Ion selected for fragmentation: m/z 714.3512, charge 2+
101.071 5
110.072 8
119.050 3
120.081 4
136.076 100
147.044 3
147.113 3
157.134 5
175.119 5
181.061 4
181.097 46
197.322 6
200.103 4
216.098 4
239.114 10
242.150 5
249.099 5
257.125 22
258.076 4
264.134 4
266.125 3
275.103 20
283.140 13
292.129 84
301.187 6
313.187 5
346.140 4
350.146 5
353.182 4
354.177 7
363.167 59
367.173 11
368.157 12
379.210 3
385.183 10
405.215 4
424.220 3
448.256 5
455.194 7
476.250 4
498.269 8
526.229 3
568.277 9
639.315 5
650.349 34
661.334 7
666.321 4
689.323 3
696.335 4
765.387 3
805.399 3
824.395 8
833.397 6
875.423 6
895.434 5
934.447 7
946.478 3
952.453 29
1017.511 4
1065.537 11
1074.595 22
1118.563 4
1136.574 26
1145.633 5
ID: YQAIGAYYIQHT
Posterior probability: 99%
Modified residues: none
Elemental formula: C67H94N16O19
Calculated mass: 1426.6881 Da
Share of listed intensity explained: 68%
Cleavages seen: 9 of 11
Organism: Homo sapiens
Stretches of unproven order: Y1-Q2, H11-T12
Fragment matches: 136.076 -> imm. Y; 292.129 -> b2; 363.167 -> b3; 952.453 -> y8; 1136.574 -> y10; 257.125 -> y2; 275.103 -> b2-NH3; 368.157 -> y3-NH3; 1065.537 -> y9; 367.173 -> y3-H2O; 385.183 -> y3; 239.114 -> y2-H2O; 568.277 -> int. YYIQ; 498.269 -> y4; 824.395 -> y6; 110.072 -> imm. H; 661.334 -> y5; 455.194 -> int. GAYY; 934.447 -> y8-H2O; 313.187 -> int. QAI; 448.256 -> a4; 895.434 -> y7; 101.071 -> imm. Q; 242.150 -> int. IQ; 346.140 -> b3-NH3; 476.250 -> b4; 200.103 -> int. QA; 1118.563 -> y10-H2O; 405.215 -> int. YIQ; 264.134 -> a2; 379.210 -> int. IQH; 266.125 -> int. QH

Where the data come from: The origin of the sample is Homo sapiens. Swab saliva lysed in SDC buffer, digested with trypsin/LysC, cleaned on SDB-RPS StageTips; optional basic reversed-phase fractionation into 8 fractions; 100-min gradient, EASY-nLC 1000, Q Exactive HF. Experimental condition: material: saliva; clinical group: healthy; fraction: 3. Fragmented using HCD.